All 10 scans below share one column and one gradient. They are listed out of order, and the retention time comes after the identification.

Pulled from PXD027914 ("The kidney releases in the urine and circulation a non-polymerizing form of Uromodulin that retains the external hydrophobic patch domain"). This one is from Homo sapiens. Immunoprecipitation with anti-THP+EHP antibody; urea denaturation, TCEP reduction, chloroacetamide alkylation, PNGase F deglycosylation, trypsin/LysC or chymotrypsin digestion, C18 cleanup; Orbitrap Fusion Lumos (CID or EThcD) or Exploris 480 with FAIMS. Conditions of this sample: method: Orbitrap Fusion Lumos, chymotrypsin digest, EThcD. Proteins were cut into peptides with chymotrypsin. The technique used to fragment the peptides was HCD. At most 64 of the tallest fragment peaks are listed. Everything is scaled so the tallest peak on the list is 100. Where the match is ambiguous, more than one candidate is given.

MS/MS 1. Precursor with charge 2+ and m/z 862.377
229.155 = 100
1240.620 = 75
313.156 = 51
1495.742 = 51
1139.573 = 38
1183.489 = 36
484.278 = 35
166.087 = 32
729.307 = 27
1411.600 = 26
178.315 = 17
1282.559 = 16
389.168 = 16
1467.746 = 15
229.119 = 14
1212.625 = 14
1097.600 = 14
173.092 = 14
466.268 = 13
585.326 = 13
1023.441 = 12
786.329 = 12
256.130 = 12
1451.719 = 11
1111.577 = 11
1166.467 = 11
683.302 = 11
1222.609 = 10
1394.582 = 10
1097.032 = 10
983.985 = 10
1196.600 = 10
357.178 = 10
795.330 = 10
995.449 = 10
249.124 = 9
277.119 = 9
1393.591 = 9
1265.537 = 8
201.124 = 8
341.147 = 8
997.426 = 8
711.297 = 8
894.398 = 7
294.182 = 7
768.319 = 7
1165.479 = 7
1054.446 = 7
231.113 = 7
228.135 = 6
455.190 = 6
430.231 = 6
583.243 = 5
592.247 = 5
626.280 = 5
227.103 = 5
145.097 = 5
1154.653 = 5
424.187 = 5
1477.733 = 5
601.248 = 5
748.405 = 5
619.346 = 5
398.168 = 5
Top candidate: TATDPDQGPNGEVEFF (high)
Peak identities: 313.156 = y2; 1183.489 = b12; 166.087 = y1; 729.307 = b7; 1411.600 = b14; 1282.559 = b13; 389.168 = b4; 173.092 = b2; 786.329 = b8; 256.130 = b3-H2O; 1166.467 = b12-NH3; 1394.582 = b14-NH3; 995.449 = y9; 1393.591 = b14-H2O; 1265.537 = b13-NH3; 341.147 = int. PDQ; 997.426 = b10; 711.297 = b7-H2O; 768.319 = b8-H2O; 1165.479 = b12-H2O; 1054.446 = b11; 583.243 = b6-H2O; 626.280 = int. PNGEVE; 145.097 = a2; 424.187 = y3-H2O; 601.248 = b6; 398.168 = int. PDQG
RT: 104.1 min

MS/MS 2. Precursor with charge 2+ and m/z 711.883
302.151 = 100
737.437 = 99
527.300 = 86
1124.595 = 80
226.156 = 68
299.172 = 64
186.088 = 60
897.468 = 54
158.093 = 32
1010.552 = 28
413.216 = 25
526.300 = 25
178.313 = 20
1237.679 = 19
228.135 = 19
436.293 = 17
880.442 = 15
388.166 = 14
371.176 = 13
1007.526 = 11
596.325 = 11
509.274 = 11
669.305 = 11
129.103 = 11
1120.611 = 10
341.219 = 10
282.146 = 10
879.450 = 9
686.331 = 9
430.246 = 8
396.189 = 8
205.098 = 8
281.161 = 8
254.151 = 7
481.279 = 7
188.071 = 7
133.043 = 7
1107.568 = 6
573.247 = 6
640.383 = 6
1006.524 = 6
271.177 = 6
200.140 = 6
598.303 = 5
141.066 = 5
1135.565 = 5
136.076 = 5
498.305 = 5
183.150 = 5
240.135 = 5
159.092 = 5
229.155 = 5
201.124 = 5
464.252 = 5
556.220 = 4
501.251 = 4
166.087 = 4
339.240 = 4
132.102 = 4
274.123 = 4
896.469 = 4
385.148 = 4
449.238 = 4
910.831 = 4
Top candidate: NAINLC[+57.0215]PLPKPW (high)
Peak identities: 302.151 = y2; 737.437 = y6; 527.300 = y4; 1124.595 = y9; 226.156 = int. PK; 299.172 = b3; 186.088 = b2; 897.468 = y7; 158.093 = a2; 1010.552 = y8; 413.216 = b4; 526.300 = b5; 1237.679 = y10; 228.135 = int. IN; 436.293 = int. PLPK; 880.442 = y7-NH3; 388.166 = int. NLC[+57.0215]; 371.176 = int. LC[+57.0215]P; 509.274 = b5-NH3; 669.305 = b6-NH3; 341.219 = int. INL; 282.146 = b3-NH3; 879.450 = b8-NH3; 686.331 = b6; 430.246 = y3; 396.189 = b4-NH3; 205.098 = y1; 281.161 = b3-H2O; 133.043 = imm. C(cam); 1107.568 = y9-NH3; 640.383 = y5; 271.177 = a3; 200.140 = int. IN-CO; 498.305 = a5; 159.092 = imm. W; 501.251 = int. INLC[+57.0215]; 339.240 = int. LPK; 274.123 = int. LC[+57.0215]; 896.469 = b8; 449.238 = y7^2+
RT: 106.2 min

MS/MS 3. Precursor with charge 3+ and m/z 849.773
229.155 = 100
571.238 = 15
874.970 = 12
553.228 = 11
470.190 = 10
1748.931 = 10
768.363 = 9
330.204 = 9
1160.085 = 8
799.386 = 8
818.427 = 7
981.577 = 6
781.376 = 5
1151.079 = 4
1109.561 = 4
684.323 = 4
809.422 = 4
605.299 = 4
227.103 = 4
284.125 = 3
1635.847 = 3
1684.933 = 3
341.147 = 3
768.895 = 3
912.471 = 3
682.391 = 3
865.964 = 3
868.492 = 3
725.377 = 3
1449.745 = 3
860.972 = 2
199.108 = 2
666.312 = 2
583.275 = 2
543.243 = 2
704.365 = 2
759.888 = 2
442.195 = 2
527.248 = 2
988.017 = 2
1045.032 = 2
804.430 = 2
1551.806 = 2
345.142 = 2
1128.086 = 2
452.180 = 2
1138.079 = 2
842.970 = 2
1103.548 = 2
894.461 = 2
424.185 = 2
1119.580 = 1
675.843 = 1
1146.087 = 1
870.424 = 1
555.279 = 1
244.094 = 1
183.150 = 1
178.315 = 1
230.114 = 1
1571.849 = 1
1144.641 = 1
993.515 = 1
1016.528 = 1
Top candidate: ITKM[+15.9949]DYPKQTQVSVLPEGGETPL (high)
Peak identities: 229.155 = y2; 571.238 = int. PEGGET; 874.970 = b15^2+; 470.190 = int. PEGGE; 1748.931 = b15; 768.363 = b6; 330.204 = y3; 1160.085 = b21^2+; 799.386 = y8; 818.427 = b14^2+; 781.376 = y8-H2O; 1151.079 = b21-H2O^2+; 1109.561 = b20^2+; 684.323 = y7-H2O; 809.422 = b14-H2O^2+; 605.299 = b5; 227.103 = int. PE; 284.125 = int. PEG; 1635.847 = b14; 1684.933 = b15-CH4SO; 341.147 = int. PEGG; 768.895 = b13^2+; 912.471 = y9; 682.391 = int. PKQTQV; 865.964 = b15-H2O^2+; 725.377 = b12^2+; 1449.745 = b12; 199.108 = int. TP; 704.365 = b6-CH4SO; 759.888 = b13-H2O^2+; 988.017 = b17^2+; 1045.032 = b19^2+; 345.142 = int. GGET; 894.461 = y9-H2O; 675.843 = b11^2+; 555.279 = y6-H2O; 244.094 = int. EGG; 230.114 = int. QT; 1571.849 = b14-CH4SO; 993.515 = b8; 1016.528 = b18^2+
RT: 75.2 min

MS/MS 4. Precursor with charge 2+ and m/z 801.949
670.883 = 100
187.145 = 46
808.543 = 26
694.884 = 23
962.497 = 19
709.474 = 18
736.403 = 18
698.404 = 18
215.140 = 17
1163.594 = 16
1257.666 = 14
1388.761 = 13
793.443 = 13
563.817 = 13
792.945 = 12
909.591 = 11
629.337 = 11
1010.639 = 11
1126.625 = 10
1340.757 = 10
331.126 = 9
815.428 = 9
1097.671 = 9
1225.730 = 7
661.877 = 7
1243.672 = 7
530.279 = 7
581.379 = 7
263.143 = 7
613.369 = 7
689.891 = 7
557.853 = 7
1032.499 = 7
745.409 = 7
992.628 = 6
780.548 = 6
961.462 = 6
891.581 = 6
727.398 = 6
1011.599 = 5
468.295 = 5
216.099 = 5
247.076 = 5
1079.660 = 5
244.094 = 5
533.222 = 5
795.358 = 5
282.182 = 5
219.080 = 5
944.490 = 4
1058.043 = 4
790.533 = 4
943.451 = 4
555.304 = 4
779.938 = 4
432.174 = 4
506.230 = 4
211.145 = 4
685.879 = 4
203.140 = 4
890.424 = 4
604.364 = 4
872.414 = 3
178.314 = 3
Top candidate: TLPRIKVTTSQDML (high)
Peak identities: 670.883 = b12^2+; 187.145 = a2; 808.543 = b7; 694.884 = y12^2+; 709.474 = b6; 736.403 = b13^2+; 215.140 = b2; 1388.761 = y12; 793.443 = precursor-NH3^2+; 792.945 = precursor-H2O^2+; 909.591 = b8; 1010.639 = b9; 1340.757 = b12; 331.126 = int. SQD; 1097.671 = b10; 1225.730 = b11; 661.877 = b12-H2O^2+; 581.379 = b5; 263.143 = y2; 613.369 = b11^2+; 992.628 = b9-H2O; 780.548 = a7; 891.581 = b8-H2O; 727.398 = b13-H2O^2+; 468.295 = b4; 216.099 = int. SQ; 247.076 = int. DM; 1079.660 = b10-H2O; 244.094 = int. QD; 795.358 = y7; 219.080 = int. DM-CO; 790.533 = b7-H2O; 432.174 = int. TSQD; 506.230 = y4; 211.145 = int. LP; 685.879 = y12-H2O^2+; 604.364 = b11-H2O^2+
RT: 66.1 min

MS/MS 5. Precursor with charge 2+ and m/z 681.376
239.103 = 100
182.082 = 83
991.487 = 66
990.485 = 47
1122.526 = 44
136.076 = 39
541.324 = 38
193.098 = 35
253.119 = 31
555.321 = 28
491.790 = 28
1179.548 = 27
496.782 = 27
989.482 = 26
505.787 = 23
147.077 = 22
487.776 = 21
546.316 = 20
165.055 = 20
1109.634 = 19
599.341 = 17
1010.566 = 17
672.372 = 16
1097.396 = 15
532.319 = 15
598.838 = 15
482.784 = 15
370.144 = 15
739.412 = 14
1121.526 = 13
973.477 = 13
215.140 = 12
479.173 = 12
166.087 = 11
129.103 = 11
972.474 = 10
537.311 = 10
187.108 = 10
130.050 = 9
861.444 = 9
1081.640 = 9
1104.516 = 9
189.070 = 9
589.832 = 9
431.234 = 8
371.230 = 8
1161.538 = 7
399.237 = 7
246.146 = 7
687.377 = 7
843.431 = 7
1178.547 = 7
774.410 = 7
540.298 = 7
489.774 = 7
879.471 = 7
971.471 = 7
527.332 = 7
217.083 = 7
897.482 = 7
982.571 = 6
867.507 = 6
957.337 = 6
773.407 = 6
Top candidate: ELRKPDGTLVSF (high)
Peak identities: 253.119 = y2; 555.321 = b10^2+; 496.782 = b9-H2O^2+; 505.787 = b9^2+; 546.316 = b10-H2O^2+; 1109.634 = b10; 599.341 = b11^2+ 13C; 1010.566 = b9; 672.372 = precursor-H2O^2+; 598.838 = b11^2+; 739.412 = b6; 215.140 = a2; 166.087 = y1; 1081.640 = a10; 589.832 = b11-H2O^2+; 371.230 = int. GTLV; 399.237 = b3; 879.471 = b8-H2O; 527.332 = b4; 897.482 = b8; 982.571 = a9
RT: 57.5 min

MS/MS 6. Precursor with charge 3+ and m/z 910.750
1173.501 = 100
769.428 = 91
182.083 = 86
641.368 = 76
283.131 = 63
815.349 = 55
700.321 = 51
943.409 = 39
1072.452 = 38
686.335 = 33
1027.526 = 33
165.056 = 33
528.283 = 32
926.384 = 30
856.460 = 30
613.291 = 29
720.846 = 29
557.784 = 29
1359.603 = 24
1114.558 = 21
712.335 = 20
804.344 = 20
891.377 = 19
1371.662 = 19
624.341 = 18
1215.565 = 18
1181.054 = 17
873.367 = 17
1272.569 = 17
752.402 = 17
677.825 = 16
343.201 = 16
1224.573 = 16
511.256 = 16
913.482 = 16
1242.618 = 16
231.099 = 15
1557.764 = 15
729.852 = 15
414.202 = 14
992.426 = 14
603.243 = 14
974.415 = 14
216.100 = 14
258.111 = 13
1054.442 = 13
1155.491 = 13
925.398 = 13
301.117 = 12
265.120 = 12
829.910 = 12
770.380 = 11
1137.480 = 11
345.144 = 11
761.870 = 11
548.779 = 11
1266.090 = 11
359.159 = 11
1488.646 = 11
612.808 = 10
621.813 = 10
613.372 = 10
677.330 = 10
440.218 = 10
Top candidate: KVDNALQSGNSQESVTEQDSKDSTY (high)
Peak identities: 1173.501 = y10; 769.428 = b7; 182.083 = y1; 641.368 = b6; 283.131 = y2; 815.349 = y7; 700.321 = y6; 943.409 = y8; 1072.452 = y9; 686.335 = b13^2+; 1027.526 = b10; 528.283 = b5; 926.384 = y8-NH3; 856.460 = b8; 613.291 = y5; 720.846 = b14-H2O^2+; 557.784 = b11^2+; 1359.603 = y12; 1114.558 = b11; 1371.662 = b13; 624.341 = b6-NH3; 1215.565 = b23-H2O^2+; 1181.054 = b22^2+; 1272.569 = y11; 752.402 = b7-NH3; 677.825 = b13-NH3^2+; 343.201 = b3; 1224.573 = b23^2+; 511.256 = b5-NH3; 913.482 = b9; 1242.618 = b12; 231.099 = int. TE; 1557.764 = b15; 729.852 = b14^2+; 414.202 = int. DNAL; 216.100 = int. QS; 258.111 = int. QE; 1054.442 = y9-H2O; 1155.491 = y10-H2O; 925.398 = y8-H2O; 301.117 = int. DNA; 265.120 = y2-H2O; 829.910 = b16^2+; 770.380 = b15-H2O^2+; 345.144 = int. SQE; 548.779 = b11-H2O^2+; 1266.090 = b24-H2O^2+; 359.159 = int. TEQ; 1488.646 = y13; 612.808 = b12-H2O^2+; 621.813 = b12^2+; 613.372 = a6; 677.330 = b13-H2O^2+; 440.218 = b4-NH3
RT: 33.0 min

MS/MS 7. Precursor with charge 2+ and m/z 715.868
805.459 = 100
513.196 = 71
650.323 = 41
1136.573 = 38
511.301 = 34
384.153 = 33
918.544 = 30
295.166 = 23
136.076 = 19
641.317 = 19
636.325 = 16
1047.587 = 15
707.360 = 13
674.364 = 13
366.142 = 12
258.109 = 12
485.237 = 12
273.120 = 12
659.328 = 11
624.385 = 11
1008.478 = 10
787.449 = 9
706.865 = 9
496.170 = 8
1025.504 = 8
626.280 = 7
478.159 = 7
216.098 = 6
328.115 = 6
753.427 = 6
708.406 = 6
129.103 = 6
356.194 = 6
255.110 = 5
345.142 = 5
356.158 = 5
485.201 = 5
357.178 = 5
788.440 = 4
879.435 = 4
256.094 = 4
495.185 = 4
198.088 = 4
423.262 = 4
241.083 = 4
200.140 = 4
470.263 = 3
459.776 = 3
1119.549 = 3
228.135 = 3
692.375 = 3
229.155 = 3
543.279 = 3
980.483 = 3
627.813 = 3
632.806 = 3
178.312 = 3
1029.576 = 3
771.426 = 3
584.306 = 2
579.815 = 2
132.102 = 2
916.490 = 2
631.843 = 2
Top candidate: [-17.0265]-QGSQELPREKYL (high)
Peak identities: 805.459 = y6; 513.196 = b5; 650.323 = b11^2+; 1136.573 = b10; 511.301 = int. PREK; 384.153 = b4; 918.544 = y7; 295.166 = y2; 136.076 = imm. Y; 641.317 = b11-H2O^2+; 1047.587 = y8; 707.360 = precursor-NH3^2+; 674.364 = int. PREKY; 366.142 = b4-H2O; 258.109 = int. QE; 273.120 = int. GSQ; 1008.478 = b9; 787.449 = y6-H2O; 706.865 = precursor-H2O^2+; 496.170 = b5-NH3; 626.280 = b6; 216.098 = int. SQ; 708.406 = y5; 255.110 = int. GSQ-H2O; 345.142 = int. SQE; 356.158 = a4; 485.201 = a5; 788.440 = y6-NH3; 879.435 = b8; 256.094 = b3; 495.185 = b5-H2O; 198.088 = int. SQ-H2O; 423.262 = y3; 459.776 = y7^2+; 1119.549 = b10-NH3; 980.483 = a9; 1029.576 = y8-H2O; 579.815 = y9-NH3^2+; 132.102 = y1; 631.843 = y10^2+
RT: 50.1 min

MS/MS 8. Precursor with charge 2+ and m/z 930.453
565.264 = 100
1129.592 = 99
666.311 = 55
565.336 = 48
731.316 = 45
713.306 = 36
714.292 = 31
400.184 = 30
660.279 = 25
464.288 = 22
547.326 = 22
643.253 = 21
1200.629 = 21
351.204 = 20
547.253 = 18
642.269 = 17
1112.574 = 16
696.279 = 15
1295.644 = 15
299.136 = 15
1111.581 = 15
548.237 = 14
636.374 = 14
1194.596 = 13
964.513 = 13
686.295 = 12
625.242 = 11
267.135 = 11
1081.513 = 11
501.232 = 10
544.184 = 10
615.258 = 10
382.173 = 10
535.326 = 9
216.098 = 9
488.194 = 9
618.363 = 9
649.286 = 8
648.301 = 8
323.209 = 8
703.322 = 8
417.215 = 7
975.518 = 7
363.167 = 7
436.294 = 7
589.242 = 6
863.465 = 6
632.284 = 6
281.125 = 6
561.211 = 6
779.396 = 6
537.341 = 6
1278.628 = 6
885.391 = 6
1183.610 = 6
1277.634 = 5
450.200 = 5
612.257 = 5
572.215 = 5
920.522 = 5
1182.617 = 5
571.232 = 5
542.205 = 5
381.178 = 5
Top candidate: ATGC[+57.0215]GNVAPGPVITPSNTF (high)
Peak identities: 565.264 = y5; 1129.592 = y11; 666.311 = y6; 565.336 = int. PGPVIT; 731.316 = b8; 713.306 = b8-H2O; 714.292 = b8-NH3; 400.184 = int. TPSN; 660.279 = b7; 464.288 = int. PGPVI; 643.253 = b7-NH3; 1200.629 = y12; 351.204 = int. PGPV; 547.253 = y5-H2O; 642.269 = b7-H2O; 1112.574 = y11-NH3; 1295.644 = b14; 299.136 = int. PSN; 1111.581 = y11-H2O; 548.237 = y5-NH3; 1194.596 = b13; 267.135 = y2; 1081.513 = b12; 544.184 = b6-NH3; 216.098 = int. NT; 649.286 = y6-NH3; 648.301 = y6-H2O; 703.322 = a8; 975.518 = y9; 363.167 = y3-H2O; 632.284 = a7; 281.125 = int. PSN-H2O; 561.211 = b6; 779.396 = y7; 1278.628 = b14-NH3; 885.391 = b10; 1183.610 = y12-NH3; 1277.634 = b14-H2O; 450.200 = y4-H2O; 1182.617 = y12-H2O; 381.178 = y3
RT: 91.2 min

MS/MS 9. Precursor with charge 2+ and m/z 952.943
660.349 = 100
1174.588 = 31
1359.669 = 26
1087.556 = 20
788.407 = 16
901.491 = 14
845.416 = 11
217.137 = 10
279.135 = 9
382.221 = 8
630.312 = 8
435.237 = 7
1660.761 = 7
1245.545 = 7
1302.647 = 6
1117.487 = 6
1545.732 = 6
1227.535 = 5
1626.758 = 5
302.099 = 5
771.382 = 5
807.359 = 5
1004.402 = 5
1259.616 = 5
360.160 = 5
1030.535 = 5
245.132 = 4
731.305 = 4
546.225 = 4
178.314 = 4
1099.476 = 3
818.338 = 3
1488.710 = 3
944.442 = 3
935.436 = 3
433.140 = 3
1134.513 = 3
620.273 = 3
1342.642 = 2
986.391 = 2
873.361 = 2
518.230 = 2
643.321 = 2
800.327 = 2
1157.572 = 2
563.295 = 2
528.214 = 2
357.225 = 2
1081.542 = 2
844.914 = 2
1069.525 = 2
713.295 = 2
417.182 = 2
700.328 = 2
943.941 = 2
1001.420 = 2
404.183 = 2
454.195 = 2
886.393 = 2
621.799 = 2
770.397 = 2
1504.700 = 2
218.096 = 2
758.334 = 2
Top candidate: MLDGEGQSGELQPQRPY (high)
Peak identities: 660.349 = y5; 1174.588 = y10; 1359.669 = y12; 1087.556 = y9; 788.407 = y6; 901.491 = y7; 217.137 = a2; 279.135 = y2; 382.221 = int. PQR; 435.237 = y3; 1660.761 = y15; 1245.545 = b12; 1302.647 = y11; 1117.487 = b11; 1545.732 = y14; 1227.535 = b12-H2O; 1626.758 = b15; 302.099 = int. DGE; 771.382 = y6-NH3; 1004.402 = b10; 360.160 = b3; 1030.535 = y8; 245.132 = b2; 731.305 = b7; 546.225 = b5; 1099.476 = b11-H2O; 818.338 = b8; 1488.710 = y13; 944.442 = precursor-NH3^2+; 1342.642 = y12-NH3; 986.391 = b10-H2O; 518.230 = a5; 643.321 = y5-NH3; 800.327 = b8-H2O; 1157.572 = y10-NH3; 563.295 = y4; 528.214 = b5-H2O; 713.295 = b7-H2O; 417.182 = b4; 943.941 = precursor-H2O^2+
RT: 55.2 min

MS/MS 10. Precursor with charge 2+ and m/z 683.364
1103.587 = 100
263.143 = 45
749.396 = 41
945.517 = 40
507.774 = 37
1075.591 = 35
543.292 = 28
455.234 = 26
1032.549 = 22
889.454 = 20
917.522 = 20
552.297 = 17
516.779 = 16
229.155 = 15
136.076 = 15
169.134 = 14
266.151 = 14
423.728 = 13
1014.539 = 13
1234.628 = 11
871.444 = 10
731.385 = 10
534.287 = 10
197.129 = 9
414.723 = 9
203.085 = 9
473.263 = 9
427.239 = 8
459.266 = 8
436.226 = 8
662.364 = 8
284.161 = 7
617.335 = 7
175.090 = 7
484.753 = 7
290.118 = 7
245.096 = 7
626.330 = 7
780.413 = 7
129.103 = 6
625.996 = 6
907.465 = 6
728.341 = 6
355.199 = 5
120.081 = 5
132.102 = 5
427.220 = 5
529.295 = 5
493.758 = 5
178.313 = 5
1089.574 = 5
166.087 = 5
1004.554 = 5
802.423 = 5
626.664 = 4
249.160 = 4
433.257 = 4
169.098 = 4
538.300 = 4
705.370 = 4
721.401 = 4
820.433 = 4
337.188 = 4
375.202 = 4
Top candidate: YLRQTSPVSAML (high)
Peak identities: 1103.587 = b10; 263.143 = y2; 749.396 = b6; 945.517 = b8; 507.774 = b9-H2O^2+; 1075.591 = a10; 543.292 = b10-H2O^2+; 1032.549 = b9; 917.522 = a8; 552.297 = b10^2+; 516.779 = b9^2+; 136.076 = imm. Y; 169.134 = int. PV-CO; 266.151 = int. SPV-H2O; 423.728 = b7^2+; 1014.539 = b9-H2O; 1234.628 = b11; 731.385 = b6-H2O; 197.129 = int. PV; 414.723 = b7-H2O^2+; 203.085 = int. AM; 473.263 = b8^2+; 662.364 = b5; 284.161 = int. SPV; 617.335 = y6; 175.090 = int. AM-CO; 290.118 = int. SAM; 355.199 = int. PVSA; 132.102 = y1; 1089.574 = y10; 1004.554 = a9; 249.160 = a2; 433.257 = b3; 721.401 = a6; 375.202 = b6^2+
RT: 65.3 min